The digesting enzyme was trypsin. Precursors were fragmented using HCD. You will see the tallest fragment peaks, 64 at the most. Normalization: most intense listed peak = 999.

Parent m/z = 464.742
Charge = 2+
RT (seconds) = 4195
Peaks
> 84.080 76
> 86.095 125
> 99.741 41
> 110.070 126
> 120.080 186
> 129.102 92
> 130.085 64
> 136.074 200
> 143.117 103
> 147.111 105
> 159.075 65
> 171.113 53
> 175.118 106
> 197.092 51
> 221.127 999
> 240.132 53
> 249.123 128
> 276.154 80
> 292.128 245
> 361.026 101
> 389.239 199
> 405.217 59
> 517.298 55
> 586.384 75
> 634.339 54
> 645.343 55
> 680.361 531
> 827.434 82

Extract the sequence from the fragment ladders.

The precursor, m/z 464.742 with charge state 2+, has neutral mass 927.469 Da.

For the y series, read from the C-terminus and start from water plus a proton (19.018):
y1 147.111: +128.093 = K
y2 276.154: +129.043 = E
y3 389.239: +113.085 = L/I
y4 517.298: +128.059 = Q
y5 680.361: +163.063 = Y
y6 827.434: +147.073 = F
From the final y ion to the full peptide (MH+): 101.04 = T

The matched sequence, TFYQIEK, has a theoretical mass of 927.470 Da. The mass differences alone cannot distinguish L from I.

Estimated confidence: 0.99
Ion assignments:
a2: 221.127
y5: 680.361
internal-YQ: 292.128
imm(Y): 136.074
y3: 389.239
imm(F): 120.080
b2: 249.123
imm(L/I): 86.095
y1: 147.111
y1-H2O: 129.102
y6: 827.434
y2: 276.154
imm(K-NH3): 84.080
y1-NH3: 130.085
y6-H2O 2+: 405.217
y4: 517.298